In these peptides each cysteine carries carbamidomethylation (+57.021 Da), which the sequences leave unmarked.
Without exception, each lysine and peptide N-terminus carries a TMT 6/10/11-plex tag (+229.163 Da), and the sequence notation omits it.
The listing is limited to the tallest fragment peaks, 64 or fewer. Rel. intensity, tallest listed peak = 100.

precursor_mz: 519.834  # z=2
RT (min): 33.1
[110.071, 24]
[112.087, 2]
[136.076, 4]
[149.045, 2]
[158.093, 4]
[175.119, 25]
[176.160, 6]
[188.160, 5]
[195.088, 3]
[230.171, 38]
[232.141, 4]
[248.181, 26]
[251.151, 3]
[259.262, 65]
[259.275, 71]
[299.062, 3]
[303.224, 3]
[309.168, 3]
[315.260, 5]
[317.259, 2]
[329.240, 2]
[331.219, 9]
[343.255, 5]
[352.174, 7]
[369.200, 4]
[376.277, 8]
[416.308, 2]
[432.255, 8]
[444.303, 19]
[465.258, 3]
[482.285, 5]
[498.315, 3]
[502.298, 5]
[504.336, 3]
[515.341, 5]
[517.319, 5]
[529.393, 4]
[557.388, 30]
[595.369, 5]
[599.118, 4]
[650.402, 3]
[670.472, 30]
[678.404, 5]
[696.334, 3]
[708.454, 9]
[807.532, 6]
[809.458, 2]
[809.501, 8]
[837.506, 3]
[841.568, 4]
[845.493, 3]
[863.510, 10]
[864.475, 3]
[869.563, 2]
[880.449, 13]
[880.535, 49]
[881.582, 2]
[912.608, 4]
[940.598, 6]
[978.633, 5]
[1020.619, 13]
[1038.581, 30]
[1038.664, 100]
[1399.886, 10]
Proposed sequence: TLILHGR
Assignment confidence: near certain
Other contenders: -
Mods: only the fixed ones | Molecular formula: C44[13C]4H84N13[15N]O11 | Monoisotopic mass: 1037.6549 Da | Matched intensity: 44% | Backbone bonds with an ion: 6 of 6 | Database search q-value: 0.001 | Observed mass: 1037.653 Da | Termini: one end was not made by the enzyme | Residues the ladder does not order: none
Fragment ions:
mz,ion
1038.664,precursor
230.171,whole tag
557.388,b3
670.472,b4
175.119,y1
110.071,imm H
444.303,b2
331.219,b1
708.454,y6
352.174,y3-NH3
807.532,b5
595.369,y5
482.285,y4
158.093,y1-NH3
232.141,y2
529.393,a3
369.200,y3
303.224,a1
465.258,y4-NH3
112.087,imm R-NH3
416.308,a2

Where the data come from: The sample was taken from Bacillus subtilis PY79. Sample conditions: strain: PY79; material: mature spores; extract: high pH reversed-phase peptide fraction; fraction: 7. Peptides were generated by digestion with trypsin. Instrument | Orbitrap Fusion.